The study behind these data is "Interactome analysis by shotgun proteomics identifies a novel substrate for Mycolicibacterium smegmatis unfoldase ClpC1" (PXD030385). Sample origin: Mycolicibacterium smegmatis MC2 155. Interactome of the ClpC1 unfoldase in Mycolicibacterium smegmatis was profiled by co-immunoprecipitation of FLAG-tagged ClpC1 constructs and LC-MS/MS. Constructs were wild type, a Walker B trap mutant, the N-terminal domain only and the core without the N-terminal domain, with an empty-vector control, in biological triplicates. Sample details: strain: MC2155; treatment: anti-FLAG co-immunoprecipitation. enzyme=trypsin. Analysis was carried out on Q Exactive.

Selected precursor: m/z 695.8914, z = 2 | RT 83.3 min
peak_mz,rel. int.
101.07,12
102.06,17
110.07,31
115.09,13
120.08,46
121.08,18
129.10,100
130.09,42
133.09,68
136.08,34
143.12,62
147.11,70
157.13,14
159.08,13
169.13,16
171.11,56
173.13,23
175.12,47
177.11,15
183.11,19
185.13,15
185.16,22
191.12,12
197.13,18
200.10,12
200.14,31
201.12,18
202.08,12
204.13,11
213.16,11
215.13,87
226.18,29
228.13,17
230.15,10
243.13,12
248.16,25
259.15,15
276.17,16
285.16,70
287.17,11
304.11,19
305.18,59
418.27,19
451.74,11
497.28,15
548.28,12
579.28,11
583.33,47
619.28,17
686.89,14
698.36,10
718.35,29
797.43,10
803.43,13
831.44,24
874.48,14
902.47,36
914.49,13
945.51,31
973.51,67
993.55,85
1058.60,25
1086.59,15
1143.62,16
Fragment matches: y1 +K = 147.11, y2 +T = 248.16, y3 +G = 305.18, y4 +I = 418.27, b5 = 619.28, b6 +V = 718.35, b7 +I = 831.44, b8 +A = 902.47, b8++ = 451.74, b9 +A = 973.51, b10 +I = 1086.59, b11 +G = 1143.62, y1-H2O = 129.10, y1-NH3 = 130.09, y2-H2O = 230.15, y3-H2O = 287.17, a2 = 191.12, a8 = 874.48, a9 = 945.51, a10 = 1058.60, precursor-H2O++ = 686.89, imm(E) = 102.06, imm(F) = 120.08
Proposed peptides:
#1 AFRDEVIAAIGTK: 0.99
Modified residues: none; Molecular formula: C62H103N17O19; Calculated monoisotopic mass: 1389.7616 Da; Intensity explained: 40%; Bond coverage: 8 of 12; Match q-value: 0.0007